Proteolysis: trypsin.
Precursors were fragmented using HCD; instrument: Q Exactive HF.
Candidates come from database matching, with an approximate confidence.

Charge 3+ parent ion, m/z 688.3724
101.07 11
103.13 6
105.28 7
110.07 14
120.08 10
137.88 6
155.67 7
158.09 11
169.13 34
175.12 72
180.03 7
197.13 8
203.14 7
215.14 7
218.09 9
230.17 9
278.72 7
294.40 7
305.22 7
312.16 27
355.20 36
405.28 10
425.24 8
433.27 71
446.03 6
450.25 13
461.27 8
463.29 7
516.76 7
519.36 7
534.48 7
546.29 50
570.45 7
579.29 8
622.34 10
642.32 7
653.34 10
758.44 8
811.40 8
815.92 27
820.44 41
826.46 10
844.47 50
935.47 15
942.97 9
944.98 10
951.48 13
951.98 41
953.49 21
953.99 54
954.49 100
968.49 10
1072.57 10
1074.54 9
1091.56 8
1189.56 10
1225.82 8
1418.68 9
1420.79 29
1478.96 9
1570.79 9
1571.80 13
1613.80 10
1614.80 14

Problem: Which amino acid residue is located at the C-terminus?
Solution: Arginine [R].

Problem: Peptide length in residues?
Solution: Its length is 14 residues.

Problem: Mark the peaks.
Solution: 101.07: imm Q, 120.08: imm F, 158.09: y(1)-NH3, 175.12: y(1), 305.22: cleaved tag, 405.28: a(1), 425.24: PVEV internal, 433.27: b(1), 450.25: y(3), 546.29: y(8)²⁺, 579.29: y(4), 622.34: b(8)²⁺, 653.34: y(10)²⁺, 758.44: b(4), 815.92: y(13)²⁺, 820.44: y(6), 935.47: y(7), 1074.54: y(8)-NH3, 1091.56: y(8), 1189.56: y(9)-NH3, 1613.80: y(13)-NH3, 1614.80: y(13)-NH3+i

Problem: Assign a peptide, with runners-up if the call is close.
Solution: [+304.2071]-QPVEVDRDQLEQFR - 99%

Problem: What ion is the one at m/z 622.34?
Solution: Identity of m/z 622.34: b(8)²⁺ - the first 8 residues (QPVEVDRD), charge 2+.

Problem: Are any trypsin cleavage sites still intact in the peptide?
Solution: 1, after R7.